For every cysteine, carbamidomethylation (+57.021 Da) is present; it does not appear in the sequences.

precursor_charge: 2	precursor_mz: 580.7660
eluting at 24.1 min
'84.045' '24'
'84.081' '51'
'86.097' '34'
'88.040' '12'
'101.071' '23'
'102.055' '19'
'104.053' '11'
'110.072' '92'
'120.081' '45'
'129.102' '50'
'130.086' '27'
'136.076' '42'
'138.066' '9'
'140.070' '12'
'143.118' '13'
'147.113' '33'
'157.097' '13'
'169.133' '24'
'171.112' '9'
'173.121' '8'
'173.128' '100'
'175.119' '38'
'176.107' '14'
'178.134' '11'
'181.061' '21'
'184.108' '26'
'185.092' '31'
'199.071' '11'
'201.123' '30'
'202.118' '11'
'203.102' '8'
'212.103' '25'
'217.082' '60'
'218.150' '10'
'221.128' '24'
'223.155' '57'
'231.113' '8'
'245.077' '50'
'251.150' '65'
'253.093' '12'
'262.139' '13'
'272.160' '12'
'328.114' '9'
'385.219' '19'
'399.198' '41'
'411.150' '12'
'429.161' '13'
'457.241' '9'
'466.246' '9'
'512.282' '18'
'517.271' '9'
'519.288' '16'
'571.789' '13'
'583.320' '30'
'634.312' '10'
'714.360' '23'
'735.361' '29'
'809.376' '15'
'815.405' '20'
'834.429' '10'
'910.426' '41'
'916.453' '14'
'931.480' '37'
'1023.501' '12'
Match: DETTMALHDK 99%
Modified residues: none
Molecular formula: C47H77N13O19S
Theoretical neutral mass: 1159.5179 Da
Precursor error: -0.4 ppm
Intensity explained: 40%
Bond coverage: 8 of 9
Protein match: adenosine kinase (ADK, A0A671YU26)
Position in protein: 295-304
Peak labels:
84.045 imm(E-H2O)
84.081 imm(K-NH3)
86.097 imm(L/I)
88.040 a1
102.055 imm(E)
104.053 imm(M)
110.072 imm(H)
129.102 y1-H2O
130.086 y1-NH3
147.113 y1
217.082 a2
245.077 b2
262.139 y2
328.114 b3-H2O
399.198 y3
429.161 b4-H2O
512.282 y4
583.320 y5
714.360 y6
815.405 y7
916.453 y8

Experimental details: Sample: Sparus aurata. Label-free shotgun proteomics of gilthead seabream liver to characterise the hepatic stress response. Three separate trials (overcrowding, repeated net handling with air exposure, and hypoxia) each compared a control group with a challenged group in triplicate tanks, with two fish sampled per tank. Sample details: material: liver; trial: overcrowding; time: 54 days. The protease used was trypsin. Recorded on Q Exactive.